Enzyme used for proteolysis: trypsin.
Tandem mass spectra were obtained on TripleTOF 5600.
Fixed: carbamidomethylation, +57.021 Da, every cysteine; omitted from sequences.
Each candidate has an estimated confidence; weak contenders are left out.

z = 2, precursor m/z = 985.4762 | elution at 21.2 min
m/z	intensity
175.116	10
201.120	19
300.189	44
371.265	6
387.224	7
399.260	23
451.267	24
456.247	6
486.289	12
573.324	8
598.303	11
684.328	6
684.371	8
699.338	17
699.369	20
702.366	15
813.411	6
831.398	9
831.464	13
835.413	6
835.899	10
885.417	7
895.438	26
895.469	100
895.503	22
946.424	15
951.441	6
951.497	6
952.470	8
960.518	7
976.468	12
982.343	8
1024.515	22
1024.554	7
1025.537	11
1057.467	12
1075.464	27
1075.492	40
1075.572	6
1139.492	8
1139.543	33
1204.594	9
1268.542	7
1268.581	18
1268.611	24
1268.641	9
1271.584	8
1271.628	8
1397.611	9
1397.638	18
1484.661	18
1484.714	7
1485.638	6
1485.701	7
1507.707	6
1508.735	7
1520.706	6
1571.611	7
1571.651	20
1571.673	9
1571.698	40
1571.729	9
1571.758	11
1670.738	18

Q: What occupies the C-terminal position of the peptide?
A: Arginine, i.e. R.

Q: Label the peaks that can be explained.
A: 175.116 -> y1 | 451.267 -> y3 | 598.303 -> y4 | 699.338 -> y5 | 895.469 -> y7 | 1024.515 -> y8 | 1139.543 -> y9 | 1268.581 -> y10 | 1397.638 -> y11 | 1484.661 -> y12 | 1571.698 -> y13 | 1670.738 -> y14 | 835.899 -> y14^2 | 885.417 -> y15^2 | 201.120 -> b2 | 300.189 -> b3 | 399.260 -> b4 | 486.289 -> b5 | 573.324 -> b6 | 702.366 -> b7 | 831.398 -> b8 | 946.424 -> b9 | 1075.492 -> b10 | 1271.584 -> b12 | 960.518 -> y8-CH4SO | 813.411 -> b8-H2O | 1057.467 -> b10-H2O | 371.265 -> a4 | 976.468 -> p-H2O^2

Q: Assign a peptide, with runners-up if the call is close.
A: SLVVSSEEDEPVTM(ox)YLR
Posterior probability: 99%
Next best: none in contention

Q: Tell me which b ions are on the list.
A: b2, b3, b4, b5, b6, b7, b8, b9, b10 and b12.

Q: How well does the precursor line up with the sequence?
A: Theoretical m/z = 985.4748, thus error = +1.4 ppm.

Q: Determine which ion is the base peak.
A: m/z 895.469 is assigned as y7, that is, the last 7 residues (PVTMYLR), charge 1+.

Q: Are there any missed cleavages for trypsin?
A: Count: 0.